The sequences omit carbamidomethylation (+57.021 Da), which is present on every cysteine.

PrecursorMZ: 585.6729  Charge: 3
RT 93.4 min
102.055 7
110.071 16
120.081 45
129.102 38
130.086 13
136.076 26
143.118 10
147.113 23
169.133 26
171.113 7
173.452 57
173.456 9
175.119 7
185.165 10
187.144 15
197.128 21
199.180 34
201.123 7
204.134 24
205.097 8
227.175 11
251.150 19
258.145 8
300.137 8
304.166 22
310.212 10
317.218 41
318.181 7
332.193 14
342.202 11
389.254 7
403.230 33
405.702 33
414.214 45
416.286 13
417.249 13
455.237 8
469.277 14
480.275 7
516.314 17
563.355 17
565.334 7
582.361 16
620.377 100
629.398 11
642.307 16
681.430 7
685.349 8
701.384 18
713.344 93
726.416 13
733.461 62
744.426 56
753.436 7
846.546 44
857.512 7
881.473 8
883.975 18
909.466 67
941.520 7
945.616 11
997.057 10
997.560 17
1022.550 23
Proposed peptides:
1) LHYPMAPVILGFVLGK [very strong]
Modified residues: none | Chemical formula: C86H135N19O18S | Monoisotopic mass: 1753.9953 Da | Mass error: +0.9 ppm | Bonds covered: 13 of 15 | From protein: Tricarboxylate transport membrane protein TctA (SMUL_2354, A0AA86AQ29) | Protein positions: 432-447 | Taxon: Sulfurospirillum multivorans | Measured neutral mass: 1753.997 Da | Order not fixed by the main ion series: L1-H2, P4-M5
Fragment matches:
620.377	y6
713.344	b6
909.466	b8
733.461	y7
744.426	y14-NH3(2+)
414.214	b3
120.081	immonium F
846.546	y8
317.218	y3
129.102	y1-H2O
199.180	internal IL-CO
405.702	b7(2+)
169.133	internal PV-CO
136.076	immonium Y
204.134	y2
147.113	y1
1022.550	b9
304.166	internal GFV
197.128	internal PV
251.150	b2
563.355	y5
642.307	b5
110.071	immonium H
417.249	internal LGFV
416.286	y4
130.086	y1-NH3
227.175	internal IL
945.616	y9
310.212	internal PVI
143.118	internal LG-CO
881.473	a8
685.349	a6
300.137	internal PMA
455.237	b8(2+)
205.097	internal GF
171.113	internal LG
318.181	internal LGF

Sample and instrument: The study covers Sulfurospirillum multivorans and Sulfurospirillum cavolei NBRC 109482. Conditions of this sample: material: cells; extract: crude extract, short SDS gel cleanup. Digestion was done with trypsin. The instrument was Orbitrap Fusion, and the fragmentation method was HCD.